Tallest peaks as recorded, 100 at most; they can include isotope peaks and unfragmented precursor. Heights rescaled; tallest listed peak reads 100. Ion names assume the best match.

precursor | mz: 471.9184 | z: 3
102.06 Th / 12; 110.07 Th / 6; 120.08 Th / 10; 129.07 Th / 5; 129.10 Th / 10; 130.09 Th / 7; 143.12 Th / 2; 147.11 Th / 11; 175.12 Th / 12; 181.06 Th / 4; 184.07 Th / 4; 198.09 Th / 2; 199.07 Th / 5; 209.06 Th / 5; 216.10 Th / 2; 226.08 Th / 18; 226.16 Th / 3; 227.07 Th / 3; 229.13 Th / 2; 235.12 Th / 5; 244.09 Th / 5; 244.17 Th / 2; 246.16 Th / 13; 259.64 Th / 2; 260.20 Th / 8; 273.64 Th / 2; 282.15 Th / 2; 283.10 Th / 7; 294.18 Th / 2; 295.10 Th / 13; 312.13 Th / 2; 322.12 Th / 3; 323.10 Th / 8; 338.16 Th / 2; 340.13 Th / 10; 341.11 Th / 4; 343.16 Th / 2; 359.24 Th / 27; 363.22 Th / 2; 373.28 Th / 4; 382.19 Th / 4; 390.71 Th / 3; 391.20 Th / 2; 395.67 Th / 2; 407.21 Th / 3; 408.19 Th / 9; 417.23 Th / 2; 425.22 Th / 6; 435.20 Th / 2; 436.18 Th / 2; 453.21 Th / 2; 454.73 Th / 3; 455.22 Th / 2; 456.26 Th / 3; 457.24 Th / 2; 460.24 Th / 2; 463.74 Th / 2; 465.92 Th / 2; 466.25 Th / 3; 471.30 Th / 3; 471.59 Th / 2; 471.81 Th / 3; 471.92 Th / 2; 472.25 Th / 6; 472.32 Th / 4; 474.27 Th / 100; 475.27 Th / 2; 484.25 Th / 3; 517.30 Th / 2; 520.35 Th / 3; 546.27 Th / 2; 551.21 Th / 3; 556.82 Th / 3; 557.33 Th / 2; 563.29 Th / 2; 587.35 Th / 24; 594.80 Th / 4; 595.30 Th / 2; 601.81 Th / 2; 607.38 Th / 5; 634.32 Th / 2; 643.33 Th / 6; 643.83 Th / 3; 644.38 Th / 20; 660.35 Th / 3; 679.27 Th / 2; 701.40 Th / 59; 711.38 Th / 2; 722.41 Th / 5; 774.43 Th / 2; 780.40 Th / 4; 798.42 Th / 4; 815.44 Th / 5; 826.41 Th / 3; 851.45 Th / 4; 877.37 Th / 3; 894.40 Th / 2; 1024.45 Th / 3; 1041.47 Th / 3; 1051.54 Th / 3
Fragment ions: y1 +K 147.11, y2 +I 260.20, y3 +I 373.28, y4 +F 520.35, y5 +S 607.38, y6 +D 722.41, y7 +E 851.45, y9 +AE 1051.54, y10²⁺ +H 594.80, y11²⁺ +P 643.33, b2 +KP 226.16, b3 +H 363.22, b5 +AE 563.29, b5²⁺ 282.15, b8 +EDS 894.40, b9 +F 1041.47, b11²⁺ +II 634.32, y1-H2O 129.10, y1-NH3 130.09, b4-NH3 417.23, b5-NH3 546.27, b5-NH3²⁺ 273.64, b6-NH3²⁺ 338.16, b7-NH3²⁺ 395.67, b8-NH3 877.37, b9-NH3 1024.45, prec-H2O³⁺ 465.92, prec-NH3³⁺ 466.25, prec³⁺ 471.92, imm. E 102.06, imm. H 110.07, imm. F 120.08, y10²⁺ M+1 595.30, y11²⁺ M+1 643.83
Possible peptides:
1. KPHAEEDSFIIK (prob. 99%)
Modifications: none | Elemental formula: C64H100N16O20 | Precursor mass error: +2.4 ppm | Explained intensity: 23% | Cleavages seen: 10 of 11 | Source protein: aminomethyltransferase (gcvT, Q72BF2)

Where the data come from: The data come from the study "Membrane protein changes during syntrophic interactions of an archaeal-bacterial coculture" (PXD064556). The study's record names Nitratidesulfovibrio vulgaris str. Hildenborough and Methanococcus maripaludis S2. Protease for the digest: trypsin. Acquired on Orbitrap Exploris 480 with HCD.